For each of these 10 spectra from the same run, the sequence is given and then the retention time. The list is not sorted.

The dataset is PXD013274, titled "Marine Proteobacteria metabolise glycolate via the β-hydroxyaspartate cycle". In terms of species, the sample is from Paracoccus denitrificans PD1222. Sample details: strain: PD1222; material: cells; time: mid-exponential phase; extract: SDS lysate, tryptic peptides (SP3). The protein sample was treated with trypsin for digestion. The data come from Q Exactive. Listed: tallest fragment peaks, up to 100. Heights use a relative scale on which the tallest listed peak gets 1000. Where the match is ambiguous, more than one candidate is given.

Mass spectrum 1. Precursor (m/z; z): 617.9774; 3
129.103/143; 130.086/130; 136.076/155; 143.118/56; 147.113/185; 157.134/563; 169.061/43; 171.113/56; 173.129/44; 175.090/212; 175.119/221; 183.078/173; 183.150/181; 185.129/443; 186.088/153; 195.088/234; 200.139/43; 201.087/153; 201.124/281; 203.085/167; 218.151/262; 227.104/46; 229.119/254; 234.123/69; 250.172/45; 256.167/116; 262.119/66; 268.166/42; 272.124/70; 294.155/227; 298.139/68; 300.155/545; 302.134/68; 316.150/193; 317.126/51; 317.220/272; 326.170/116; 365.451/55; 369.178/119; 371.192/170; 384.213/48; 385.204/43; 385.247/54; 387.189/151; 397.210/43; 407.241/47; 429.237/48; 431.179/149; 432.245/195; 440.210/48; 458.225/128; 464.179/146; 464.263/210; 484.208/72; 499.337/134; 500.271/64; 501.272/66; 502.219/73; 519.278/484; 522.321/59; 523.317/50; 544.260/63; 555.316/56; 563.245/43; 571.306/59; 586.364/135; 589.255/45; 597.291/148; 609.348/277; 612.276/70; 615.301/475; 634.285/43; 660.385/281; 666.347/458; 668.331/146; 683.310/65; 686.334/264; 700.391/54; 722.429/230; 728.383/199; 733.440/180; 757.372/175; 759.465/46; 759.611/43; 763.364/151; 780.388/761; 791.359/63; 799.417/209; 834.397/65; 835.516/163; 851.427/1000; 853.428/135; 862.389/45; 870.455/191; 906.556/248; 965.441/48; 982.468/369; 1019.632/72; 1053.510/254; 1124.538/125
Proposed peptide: LADLSDLAAMANFSDVAK
Assignment confidence: very high
Interpreted peaks:
ion	m/z
y8	851.427
y7	780.388
a2	157.134
b3	300.155
y5	519.278
b6	615.301
y6	666.347
b2	185.129
y9	982.468
y2-NH3	201.124
y3	317.220
y2	218.151
y10	1053.510
internal-DL	229.119
internal-AM-CO	175.090
b8	799.417
b7	728.383
y4	432.245
internal-DLS	316.150
b9	870.455
y1	147.113
internal-DLAA	371.192
internal-AM	203.085
internal-AN	186.088
y7-NH3	763.364
internal-ADLS	387.189
internal-DLSD	431.179
b6-H2O	597.291
internal-NFSD	464.179
y1-H2O	129.103
y1-NH3	130.086
y11	1124.538
internal-LAA	256.167
internal-NF-CO	234.123
internal-DLS-H2O	298.139
internal-SDV	302.134
y5-H2O	501.272
internal-NF	262.119
y16²⁺	834.397
b5	500.271
internal-VA-CO	143.118
internal-VA	171.113
a7	700.391
internal-MAN	317.126
internal-LSDL	429.237
y9-NH3	965.441
y2-H2O	200.139
RT (min): 113.9

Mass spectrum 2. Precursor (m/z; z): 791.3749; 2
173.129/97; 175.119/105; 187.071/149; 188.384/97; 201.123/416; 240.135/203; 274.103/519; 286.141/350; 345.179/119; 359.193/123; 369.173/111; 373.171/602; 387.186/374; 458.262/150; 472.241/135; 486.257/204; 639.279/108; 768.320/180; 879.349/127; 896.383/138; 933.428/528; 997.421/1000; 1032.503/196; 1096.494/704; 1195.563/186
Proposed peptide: LSGEVVTQENSGM(ox)SK
Assignment confidence: very high
Interpreted peaks:
ion	m/z
y9	997.421
y10	1096.494
internal-SGEV	373.171
y9-CH4SO	933.428
internal-SGE	274.103
b2	201.123
b4	387.186
internal-GEV	286.141
b5	486.257
b3-H2O	240.135
y10-CH4SO	1032.503
y11	1195.563
y7	768.320
a5	458.262
internal-GE	187.071
y8	896.383
y8-NH3	879.349
a4	359.193
b4-H2O	369.173
y6	639.279
a2	173.129
RT (min): 27.5

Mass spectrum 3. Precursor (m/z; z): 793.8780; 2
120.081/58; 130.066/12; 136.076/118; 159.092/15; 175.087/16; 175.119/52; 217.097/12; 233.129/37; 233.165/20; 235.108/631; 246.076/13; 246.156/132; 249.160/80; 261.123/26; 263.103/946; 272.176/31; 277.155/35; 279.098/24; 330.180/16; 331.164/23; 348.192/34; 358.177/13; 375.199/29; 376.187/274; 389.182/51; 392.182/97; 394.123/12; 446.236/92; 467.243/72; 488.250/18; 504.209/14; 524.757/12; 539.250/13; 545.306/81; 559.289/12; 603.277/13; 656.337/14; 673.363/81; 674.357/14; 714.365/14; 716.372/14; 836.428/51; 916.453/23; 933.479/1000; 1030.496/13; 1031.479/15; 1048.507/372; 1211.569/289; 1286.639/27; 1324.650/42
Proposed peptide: DFLYDPYQVAEAR
Assignment confidence: very high
Interpreted peaks:
ion	m/z
y8	933.479
b2	263.103
a2	235.108
y9	1048.507
y10	1211.569
b3	376.187
y2	246.156
Imm-Y	136.076
internal-LYD	392.182
y4	446.236
y6	673.363
y5	545.306
internal-LY-CO	249.160
y8²⁺	467.243
Imm-F	120.081
y1	175.119
internal-PYQ	389.182
y7	836.428
y11	1324.650
internal-PY-CO	233.129
internal-LY	277.155
a3	348.192
y3	375.199
internal-PY	261.123
internal-YD	279.098
y8-NH3	916.453
internal-PYQV	488.250
y9-NH3	1031.479
y6-NH3	656.337
internal-DPYQ	504.209
y9-H2O	1030.496
b4	539.250
b3-H2O	358.177
internal-PYQVA	559.289
y9²⁺	524.757
RT (min): 83.3

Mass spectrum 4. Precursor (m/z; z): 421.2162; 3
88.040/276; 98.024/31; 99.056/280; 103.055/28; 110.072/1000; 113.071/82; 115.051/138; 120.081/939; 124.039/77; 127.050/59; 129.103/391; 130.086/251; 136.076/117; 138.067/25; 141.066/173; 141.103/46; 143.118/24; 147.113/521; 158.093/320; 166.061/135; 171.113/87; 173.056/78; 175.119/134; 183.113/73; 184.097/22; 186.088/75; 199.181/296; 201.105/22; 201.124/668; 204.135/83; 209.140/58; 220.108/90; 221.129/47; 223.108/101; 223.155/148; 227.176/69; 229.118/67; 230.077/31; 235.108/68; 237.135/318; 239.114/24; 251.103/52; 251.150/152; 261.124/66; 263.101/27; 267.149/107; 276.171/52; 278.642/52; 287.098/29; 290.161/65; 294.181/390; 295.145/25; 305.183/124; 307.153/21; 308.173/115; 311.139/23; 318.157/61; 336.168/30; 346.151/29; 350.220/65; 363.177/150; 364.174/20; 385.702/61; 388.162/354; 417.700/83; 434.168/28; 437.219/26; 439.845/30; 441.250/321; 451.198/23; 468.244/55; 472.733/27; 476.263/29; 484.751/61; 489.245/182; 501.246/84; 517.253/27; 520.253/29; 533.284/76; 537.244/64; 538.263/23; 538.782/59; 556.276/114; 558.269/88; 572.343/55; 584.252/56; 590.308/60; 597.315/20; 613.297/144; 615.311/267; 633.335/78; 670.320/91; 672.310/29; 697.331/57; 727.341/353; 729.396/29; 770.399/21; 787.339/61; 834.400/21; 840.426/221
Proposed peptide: NAVHLGGGDFFK
Assignment confidence: very high
Interpreted peaks:
ion	m/z
Imm-H	110.072
Imm-F	120.081
y1	147.113
y1-H2O	129.103
y2	294.181
y7	727.341
y3	441.250
a2	158.093
internal-VH	237.135
Imm-D	88.040
y1-NH3	130.086
y8	840.426
y9²⁺	489.245
internal-HL	251.150
internal-HL-CO	223.155
y5	613.297
internal-GG	115.051
internal-AVH	308.173
y4	556.276
b3-H2O	267.149
y6	670.320
b11²⁺	558.269
internal-AV	171.113
internal-GD	173.056
b2	186.088
internal-DF-CO	235.108
internal-VHL	350.220
y10²⁺	538.782
internal-VH-CO	209.140
y2-H2O	276.171
y4²⁺	278.642
y3²⁺	221.129
internal-GGD	230.077
internal-GGGD	287.098
internal-DF	263.101
internal-FF	295.145
internal-AV-CO	143.118
y4-H2O	538.263
y5²⁺	307.153
y7²⁺	364.174
RT (min): 55.0

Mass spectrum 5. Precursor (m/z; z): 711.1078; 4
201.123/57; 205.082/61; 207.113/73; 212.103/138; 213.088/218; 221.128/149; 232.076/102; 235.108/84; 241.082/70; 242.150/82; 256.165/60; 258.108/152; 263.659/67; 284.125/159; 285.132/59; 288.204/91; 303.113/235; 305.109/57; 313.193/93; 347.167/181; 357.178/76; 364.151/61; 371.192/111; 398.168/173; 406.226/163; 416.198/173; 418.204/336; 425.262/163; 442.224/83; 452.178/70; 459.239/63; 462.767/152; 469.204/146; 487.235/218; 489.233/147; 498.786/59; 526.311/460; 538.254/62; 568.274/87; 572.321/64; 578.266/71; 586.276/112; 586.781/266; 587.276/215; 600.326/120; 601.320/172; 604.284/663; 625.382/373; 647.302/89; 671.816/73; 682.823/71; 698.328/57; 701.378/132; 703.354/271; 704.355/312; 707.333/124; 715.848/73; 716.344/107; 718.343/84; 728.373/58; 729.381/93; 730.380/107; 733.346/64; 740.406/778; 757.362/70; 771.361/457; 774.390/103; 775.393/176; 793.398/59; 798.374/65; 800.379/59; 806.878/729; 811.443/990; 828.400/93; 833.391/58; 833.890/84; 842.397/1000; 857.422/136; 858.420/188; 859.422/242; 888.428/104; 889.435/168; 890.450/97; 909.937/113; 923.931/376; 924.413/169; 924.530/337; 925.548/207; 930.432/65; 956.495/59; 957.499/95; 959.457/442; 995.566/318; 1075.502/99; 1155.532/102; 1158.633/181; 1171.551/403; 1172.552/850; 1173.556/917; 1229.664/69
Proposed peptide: FTDWSHRPLSDAQAAYALADVTHLR
Assignment confidence: very high
Interpreted peaks:
ion	m/z
b15²⁺	842.397
y7	811.443
y6	740.406
b14²⁺	806.878
y4	526.311
b13²⁺	771.361
b17²⁺	959.457
b16²⁺	923.931
y5	625.382
y8	924.530
y9	995.566
y10	1158.633
y7²⁺	406.226
y3	425.262
y8²⁺	462.767
a2	221.128
b12²⁺	707.333
internal-ALAD	371.192
y5²⁺	313.193
y2	288.204
internal-AY	235.108
b15-NH3²⁺	833.890
b11²⁺	671.816
internal-AY-CO	207.113
y11	1229.664
y4²⁺	263.659
b7	930.432
b14-NH3²⁺	798.374
b14³⁺	538.254
b3	364.151
internal-ALA	256.165
y18²⁺	956.495
b15-H2O²⁺	833.391
b12-H2O²⁺	698.328
internal-LS	201.123
Likely interfering peptide: AC(cam)ALALQEVPDANAVWAGDR, 3+, precursor 709.68. Ions: b2 232.076, b3 303.113, y3 347.167, b4 416.198, y4 418.204, b5 487.235, y5 604.284, y6 703.354, b7 728.373, y7 774.390, b8 857.422, y8 888.428, y11 1171.551
RT (min): 88.8

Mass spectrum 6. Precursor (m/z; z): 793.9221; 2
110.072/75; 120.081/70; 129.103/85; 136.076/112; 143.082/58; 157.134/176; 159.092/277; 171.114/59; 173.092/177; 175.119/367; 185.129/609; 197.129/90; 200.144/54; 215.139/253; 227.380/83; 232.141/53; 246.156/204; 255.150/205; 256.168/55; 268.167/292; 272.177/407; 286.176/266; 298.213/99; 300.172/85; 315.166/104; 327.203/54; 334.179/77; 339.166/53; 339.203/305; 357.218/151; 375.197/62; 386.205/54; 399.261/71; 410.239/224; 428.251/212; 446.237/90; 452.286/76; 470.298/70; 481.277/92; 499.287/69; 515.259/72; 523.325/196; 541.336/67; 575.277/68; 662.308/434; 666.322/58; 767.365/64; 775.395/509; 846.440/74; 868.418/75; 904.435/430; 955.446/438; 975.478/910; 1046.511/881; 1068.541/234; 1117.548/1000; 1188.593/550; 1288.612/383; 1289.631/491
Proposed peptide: LALTAAAAEISEAEAR
Assignment confidence: very high
Interpreted peaks:
ion	m/z
y11	1117.548
y9	975.478
y10	1046.511
b2	185.129
y12	1188.593
y7	775.395
y13	1289.631
y6	662.308
y8	904.435
y1	175.119
internal-ALT-H2O	268.167
internal-ALT	286.176
internal-LT	215.139
y2	246.156
b6-H2O	523.325
internal-TA	173.092
a2	157.134
internal-TAAA	315.166
b3	298.213
y4	446.237
internal-LT-H2O	197.129
b5-H2O	452.286
b4	399.261
b5	470.298
y5	575.277
b6	541.336
y3	375.197
internal-AA	143.082
RT (min): 81.9

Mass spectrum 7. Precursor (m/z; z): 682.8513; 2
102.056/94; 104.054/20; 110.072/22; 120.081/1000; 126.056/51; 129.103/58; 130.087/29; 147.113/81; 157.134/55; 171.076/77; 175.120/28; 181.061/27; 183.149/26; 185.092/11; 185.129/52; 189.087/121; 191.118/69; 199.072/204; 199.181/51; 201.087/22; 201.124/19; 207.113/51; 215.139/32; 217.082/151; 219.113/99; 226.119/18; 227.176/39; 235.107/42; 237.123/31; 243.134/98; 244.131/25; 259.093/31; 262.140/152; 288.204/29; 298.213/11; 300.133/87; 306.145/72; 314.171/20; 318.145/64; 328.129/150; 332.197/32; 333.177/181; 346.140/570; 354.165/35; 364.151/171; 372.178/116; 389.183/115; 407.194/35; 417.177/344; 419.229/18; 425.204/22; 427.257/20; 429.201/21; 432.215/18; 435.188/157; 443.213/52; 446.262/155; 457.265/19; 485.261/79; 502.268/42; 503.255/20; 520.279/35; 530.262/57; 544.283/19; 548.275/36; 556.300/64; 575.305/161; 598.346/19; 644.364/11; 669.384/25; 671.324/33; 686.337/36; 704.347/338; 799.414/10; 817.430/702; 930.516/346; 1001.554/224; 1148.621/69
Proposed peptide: ESFAIIEELADK
Assignment confidence: very high
Interpreted peaks:
ion	m/z
Imm-F	120.081
y7	817.430
b3-H2O	346.140
y8	930.516
b4-H2O	417.177
y6	704.347
y9	1001.554
b2-H2O	199.072
y3	333.177
b3	364.151
y5	575.305
b4	435.188
y4	446.262
y2	262.140
b2	217.082
a2	189.087
internal-IEE	372.178
internal-FA	219.113
internal-IE	243.134
a1	102.056
y1	147.113
internal-IIEE	485.261
internal-SFA	306.145
y10	1148.621
internal-FA-CO	191.118
y1-H2O	129.103
b5-H2O	530.262
internal-AI-CO	157.134
internal-AI	185.129
internal-EELA	443.213
internal-SF-CO	207.113
internal-II-CO	199.181
internal-SF	235.107
internal-II	227.176
y6-H2O	686.337
b5	548.275
a4	407.194
a5	520.279
internal-IEE-H2O	354.165
internal-FAI	332.197
internal-IE-CO	215.139
internal-EE	259.093
y1-NH3	130.087
y2-H2O	244.131
internal-ELAD	429.201
internal-ELA	314.171
internal-AIIE	427.257
internal-SFAI	419.229
internal-AII	298.213
y7-H2O	799.414
RT (min): 97.1

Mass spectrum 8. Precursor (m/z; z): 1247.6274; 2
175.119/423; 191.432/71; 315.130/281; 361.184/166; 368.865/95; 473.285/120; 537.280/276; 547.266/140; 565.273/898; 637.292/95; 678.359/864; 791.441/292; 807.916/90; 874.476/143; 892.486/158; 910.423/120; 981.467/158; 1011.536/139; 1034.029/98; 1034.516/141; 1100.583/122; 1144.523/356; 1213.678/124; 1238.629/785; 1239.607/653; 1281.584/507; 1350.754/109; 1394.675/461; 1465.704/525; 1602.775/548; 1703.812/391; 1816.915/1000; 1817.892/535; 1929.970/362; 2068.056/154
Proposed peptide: EANIHILTHALHYASSVFEGER
Assignment confidence: very high
Interpreted peaks:
ion	m/z
y16	1816.915
b5	565.273
b6	678.359
precursor-H2O²⁺	1238.629
y14	1602.775
y13	1465.704
y11	1281.584
y12	1394.675
y1	175.119
y15	1703.812
y17	1929.970
y10	1144.523
b7	791.441
b3	315.130
a5	537.280
y3	361.184
y9	981.467
b8	892.486
b8-H2O	874.476
b5-H2O	547.266
b9-H2O	1011.536
b11	1213.678
b10	1100.583
y8	910.423
y18²⁺	1034.029
y5	637.292
RT (min): 94.5

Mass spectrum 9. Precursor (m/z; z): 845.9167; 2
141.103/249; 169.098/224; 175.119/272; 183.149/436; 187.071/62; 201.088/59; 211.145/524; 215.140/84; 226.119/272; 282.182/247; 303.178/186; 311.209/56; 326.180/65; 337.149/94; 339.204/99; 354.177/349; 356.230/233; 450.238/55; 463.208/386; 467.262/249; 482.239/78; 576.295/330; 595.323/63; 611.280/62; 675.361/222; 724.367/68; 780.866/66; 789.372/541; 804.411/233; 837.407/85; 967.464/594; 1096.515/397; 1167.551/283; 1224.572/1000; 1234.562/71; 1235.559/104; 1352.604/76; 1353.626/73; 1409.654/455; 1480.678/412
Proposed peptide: LPAGQGAEYEVIC(cam)GAR
Assignment confidence: very high
Interpreted peaks:
ion	m/z
y11	1224.572
y8	967.464
y15²⁺	789.372
b2	211.145
y13	1409.654
a2	183.149
y14	1480.678
y9	1096.515
y4	463.208
internal-PAGQ	354.177
y5	576.295
y10	1167.551
y1	175.119
internal-PAG	226.119
internal-PA-CO	141.103
b5	467.262
b3	282.182
y7	804.411
internal-PA	169.098
y6	675.361
y3	303.178
b4	339.204
precursor-NH3²⁺	837.407
internal-PAGQGA	482.239
b8	724.367
y15-NH3²⁺	780.866
b7	595.323
internal-AE	201.088
a4	311.209
b5-NH3	450.238
RT (min): 54.8

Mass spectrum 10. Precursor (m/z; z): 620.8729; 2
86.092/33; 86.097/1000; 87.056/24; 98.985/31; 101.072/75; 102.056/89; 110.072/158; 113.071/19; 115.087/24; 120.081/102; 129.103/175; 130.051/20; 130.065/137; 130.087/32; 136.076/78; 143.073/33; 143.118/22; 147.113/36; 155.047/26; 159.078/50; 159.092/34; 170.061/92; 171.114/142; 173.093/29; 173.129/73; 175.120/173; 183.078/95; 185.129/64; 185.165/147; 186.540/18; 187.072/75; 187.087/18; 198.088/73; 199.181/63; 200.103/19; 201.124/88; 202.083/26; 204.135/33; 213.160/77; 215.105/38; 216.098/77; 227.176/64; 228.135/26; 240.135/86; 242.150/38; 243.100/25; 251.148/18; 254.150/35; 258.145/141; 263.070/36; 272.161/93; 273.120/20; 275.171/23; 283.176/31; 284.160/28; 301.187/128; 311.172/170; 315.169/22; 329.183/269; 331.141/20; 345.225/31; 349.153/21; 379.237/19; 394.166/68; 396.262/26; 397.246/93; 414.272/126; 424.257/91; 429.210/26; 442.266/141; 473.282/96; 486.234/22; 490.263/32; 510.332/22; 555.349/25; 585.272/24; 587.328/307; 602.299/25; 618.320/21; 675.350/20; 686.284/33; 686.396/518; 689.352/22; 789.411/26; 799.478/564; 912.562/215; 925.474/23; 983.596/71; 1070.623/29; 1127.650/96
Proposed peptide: IGSALLVNGAGLR
Assignment confidence: very high
Interpreted peaks:
ion	m/z
Imm-L/I	86.097
y8	799.478
y7	686.396
y6	587.328
b4	329.183
y9	912.562
y1	175.120
b4-H2O	311.172
internal-LV-CO	185.165
b2	171.114
b3	258.145
b5	442.266
a4	301.187
a5	414.272
y5	473.282
y12	1127.650
internal-SAL	272.161
b5-H2O	424.257
b3-H2O	240.135
internal-GSA	216.098
internal-LV	213.160
internal-GSA-H2O	198.088
y10	983.596
internal-AL	185.129
internal-LL	227.176
internal-LL-CO	199.181
internal-SA	159.078
internal-AGL	242.150
internal-SAL-H2O	254.150
y3	345.225
y11	1070.623
b6	555.349
Imm-N	87.056
a2	143.118
RT (min): 67.3